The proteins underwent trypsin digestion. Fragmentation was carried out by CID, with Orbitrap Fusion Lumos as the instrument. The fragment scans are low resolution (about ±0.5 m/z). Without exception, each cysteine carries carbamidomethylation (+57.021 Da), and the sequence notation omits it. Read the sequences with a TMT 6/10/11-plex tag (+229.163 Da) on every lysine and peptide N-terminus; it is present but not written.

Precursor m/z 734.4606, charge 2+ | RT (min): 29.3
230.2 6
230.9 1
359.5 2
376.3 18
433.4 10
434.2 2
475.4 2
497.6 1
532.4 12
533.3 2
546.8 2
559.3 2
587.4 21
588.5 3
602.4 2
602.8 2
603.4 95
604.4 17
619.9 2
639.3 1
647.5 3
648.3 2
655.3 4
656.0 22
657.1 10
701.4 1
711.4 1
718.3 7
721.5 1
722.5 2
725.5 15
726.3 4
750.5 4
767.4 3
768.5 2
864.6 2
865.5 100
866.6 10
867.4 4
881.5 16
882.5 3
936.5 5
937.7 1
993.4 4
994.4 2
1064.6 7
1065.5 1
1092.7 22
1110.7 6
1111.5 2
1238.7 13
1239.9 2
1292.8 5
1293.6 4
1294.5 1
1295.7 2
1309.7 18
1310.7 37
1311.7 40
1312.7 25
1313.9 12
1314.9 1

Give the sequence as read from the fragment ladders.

In neutral form, the 2+ precursor at m/z 734.4606 has a mass of 1466.907 Da.

y ions in order from the C-terminus, measured from water plus a proton (19.018):
y1 376.3: +357.3 = K(+229.16)
y2 475.4: +99.1 = V
y3 532.4: +57.0 = G
y4 603.4: +71.0 = A
y5 718.3: +114.9 = D
y6 881.5: +163.2 = Y
MH+ exceeds the last y ion by 586.4, corresponding to K(+229.16) with the terminal +229.16

b ions: N-terminus first, starting mass one proton (1.007):
b1 587.4: +586.4 = K(+229.16) with the terminal +229.16
b2 750.5: +163.1 = Y
b3 865.5: +115.0 = D
b4 936.5: +71.0 = A
b5 993.4: +56.9 = G
b6 1092.7: +99.3 = V
Beyond the last b ion, up to the whole peptide (MH+, less water): 357.2 = K(+229.16)

Peptide match KYDAGVK; calc. mass 1466.907 Da.

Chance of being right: 0.99
Matched peaks:
376.3	y1
475.4	y2
532.4	y3
533.3	y3 isotope
559.3	a1
587.4	b1
588.5	b1 isotope
603.4	y4
604.4	y4 isotope
718.3	y5
722.5	a2
725.5	prec-H2O++
750.5	b2
864.6	y6-NH3
865.5	b3
866.6	b3 isotope
881.5	y6
882.5	y6 isotope
936.5	b4
937.7	b4 isotope
993.4	b5
994.4	b5 isotope
1064.6	a6
1092.7	b6